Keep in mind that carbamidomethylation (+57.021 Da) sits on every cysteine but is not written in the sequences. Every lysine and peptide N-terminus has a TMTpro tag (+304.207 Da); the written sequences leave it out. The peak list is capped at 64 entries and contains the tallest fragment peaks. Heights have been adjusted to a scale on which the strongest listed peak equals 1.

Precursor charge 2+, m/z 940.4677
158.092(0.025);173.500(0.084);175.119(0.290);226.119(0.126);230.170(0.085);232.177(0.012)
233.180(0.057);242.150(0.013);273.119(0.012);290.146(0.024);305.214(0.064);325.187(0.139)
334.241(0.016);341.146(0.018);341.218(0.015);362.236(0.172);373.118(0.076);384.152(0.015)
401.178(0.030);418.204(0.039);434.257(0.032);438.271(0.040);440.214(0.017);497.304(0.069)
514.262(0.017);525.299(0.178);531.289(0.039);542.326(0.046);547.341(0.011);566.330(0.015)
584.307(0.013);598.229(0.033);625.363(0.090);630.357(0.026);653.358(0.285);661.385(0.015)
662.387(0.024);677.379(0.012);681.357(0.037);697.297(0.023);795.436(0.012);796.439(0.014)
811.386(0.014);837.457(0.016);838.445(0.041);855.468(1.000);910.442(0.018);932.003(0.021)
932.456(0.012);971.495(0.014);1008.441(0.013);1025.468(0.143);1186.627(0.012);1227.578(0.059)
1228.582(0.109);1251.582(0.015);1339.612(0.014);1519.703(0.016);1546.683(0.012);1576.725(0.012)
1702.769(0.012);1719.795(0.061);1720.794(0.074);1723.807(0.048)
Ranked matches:
1) GYQPCDPQVIQDR - 99%
Mods: only the fixed ones; Monoisotopic mass: 1878.9219 Da; Error: -0.6 ppm; Intensity explained: 79%; Cleavages seen: 10 of 12; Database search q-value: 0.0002; Measured neutral mass: 1878.921 Da
Peak labels:
158.092(0.025) y(1)-NH3;173.500(0.084) unassigned;175.119(0.290) y(1);226.119(0.126) int(QP);230.170(0.085) unassigned;232.177(0.012) unassigned
233.180(0.057) unassigned;242.150(0.013) int(IQ);273.119(0.012) y(2)-NH3;290.146(0.024) y(2);305.214(0.064) tag ion;325.187(0.139) int(PQV)
334.241(0.016) a(1);341.146(0.018) int(DPQ);341.218(0.015) int(QVI);362.236(0.172) b(1);373.118(0.076) int(PCD);384.152(0.015) unassigned
401.178(0.030) y(3)-NH3;418.204(0.039) y(3);434.257(0.032) unassigned;438.271(0.040) int(PQVI);440.214(0.017) int(DPQV);497.304(0.069) a(2)
514.262(0.017) y(4)-NH3;525.299(0.178) b(2);531.289(0.039) y(4);542.326(0.046) unassigned;547.341(0.011) unassigned;566.330(0.015) int(PQVIQ)
584.307(0.013) unassigned;598.229(0.033) int(PCDPQ);625.363(0.090) a(3);630.357(0.026) y(5);653.358(0.285) b(3);661.385(0.015) unassigned
662.387(0.024) unassigned;677.379(0.012) unassigned;681.357(0.037) int(PQVIQD);697.297(0.023) int(PCDPQV);795.436(0.012) unassigned;796.439(0.014) unassigned
811.386(0.014) unassigned;837.457(0.016) y(7)-H2O;838.445(0.041) y(7)-NH3;855.468(1.000) y(7);910.442(0.018) b(5);932.003(0.021) unassigned
932.456(0.012) unassigned;971.495(0.014) unassigned;1008.441(0.013) b(6)-NH3;1025.468(0.143) b(6);1186.627(0.012) unassigned;1227.578(0.059) y(10)
1228.582(0.109) unassigned;1251.582(0.015) unassigned;1339.612(0.014) unassigned;1519.703(0.016) unassigned;1546.683(0.012) unassigned;1576.725(0.012) unassigned
1702.769(0.012) unassigned;1719.795(0.061) unassigned;1720.794(0.074) unassigned;1723.807(0.048) unassigned

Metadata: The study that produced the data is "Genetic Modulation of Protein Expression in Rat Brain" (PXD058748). The sample analysed here came from Rattus norvegicus. Experimental condition: material: whole brain. The protein sample was treated with trypsin for digestion. Tandem mass spectra were obtained on Orbitrap Fusion by means of HCD fragmentation.